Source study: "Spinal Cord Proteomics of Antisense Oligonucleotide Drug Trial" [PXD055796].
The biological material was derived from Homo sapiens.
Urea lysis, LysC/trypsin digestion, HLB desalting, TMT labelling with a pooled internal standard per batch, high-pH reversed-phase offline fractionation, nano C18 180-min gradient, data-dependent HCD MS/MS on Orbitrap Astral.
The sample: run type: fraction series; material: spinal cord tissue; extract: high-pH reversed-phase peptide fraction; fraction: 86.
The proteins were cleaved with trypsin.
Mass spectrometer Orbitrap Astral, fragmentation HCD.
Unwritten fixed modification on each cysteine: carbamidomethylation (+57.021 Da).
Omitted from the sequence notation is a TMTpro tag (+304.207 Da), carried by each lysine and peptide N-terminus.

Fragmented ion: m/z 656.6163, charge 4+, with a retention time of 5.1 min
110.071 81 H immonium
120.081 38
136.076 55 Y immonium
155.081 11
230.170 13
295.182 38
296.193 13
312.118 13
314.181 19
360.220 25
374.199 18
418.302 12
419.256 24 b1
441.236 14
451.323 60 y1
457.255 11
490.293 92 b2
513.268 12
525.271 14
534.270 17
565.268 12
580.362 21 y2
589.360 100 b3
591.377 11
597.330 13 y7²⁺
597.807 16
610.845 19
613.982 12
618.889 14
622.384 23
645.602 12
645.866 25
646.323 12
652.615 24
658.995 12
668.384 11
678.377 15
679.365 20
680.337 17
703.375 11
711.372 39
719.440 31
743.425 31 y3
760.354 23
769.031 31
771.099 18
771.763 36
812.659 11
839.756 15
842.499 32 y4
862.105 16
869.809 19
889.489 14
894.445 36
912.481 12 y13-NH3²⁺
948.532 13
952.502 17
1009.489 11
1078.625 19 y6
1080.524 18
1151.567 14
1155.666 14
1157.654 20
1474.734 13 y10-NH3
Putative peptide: NAVPPVIHSPNDHVVYEK [near certain]
Modifications: only the fixed ones | Formula: C107[13C]14H189N27[15N]4O33 | Calculated monoisotopic mass: 2622.4415 Da | Precursor mass error: -2.1 ppm | Explained intensity: 37% | Backbone bonds with an ion: 9 of 17 | Protein: Interleukin-1 receptor accessory protein (IL1RAP, Q9NPH3) | Organism: Homo sapiens | Observed mass: 2622.436 Da